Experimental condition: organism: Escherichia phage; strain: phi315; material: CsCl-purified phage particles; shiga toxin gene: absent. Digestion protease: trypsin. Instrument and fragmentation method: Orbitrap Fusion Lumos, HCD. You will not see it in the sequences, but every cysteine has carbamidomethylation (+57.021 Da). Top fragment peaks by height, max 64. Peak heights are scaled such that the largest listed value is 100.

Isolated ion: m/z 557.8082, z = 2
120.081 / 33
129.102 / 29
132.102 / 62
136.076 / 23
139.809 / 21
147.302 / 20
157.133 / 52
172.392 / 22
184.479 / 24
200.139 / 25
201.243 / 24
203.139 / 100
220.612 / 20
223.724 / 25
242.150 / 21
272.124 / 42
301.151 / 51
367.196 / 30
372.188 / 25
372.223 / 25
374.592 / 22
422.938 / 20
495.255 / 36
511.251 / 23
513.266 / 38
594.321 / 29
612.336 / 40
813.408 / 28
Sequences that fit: {"EAAIQVSNVAI": 0.50, "EAAIQVSNVAL": 0.50}
Observed mass: 1113.602 Da
Fragment annotation (first sequence): 203.139 [y2], 132.102 [y1], 301.151 [internal-VSN], 272.124 [b3], 612.336 [b6], 513.266 [b5], 495.255 [b5-H2O], 367.196 [b4-H2O], 594.321 [b6-H2O], 813.408 [b8], 372.188 [internal-SNVA], 242.150 [internal-IQ]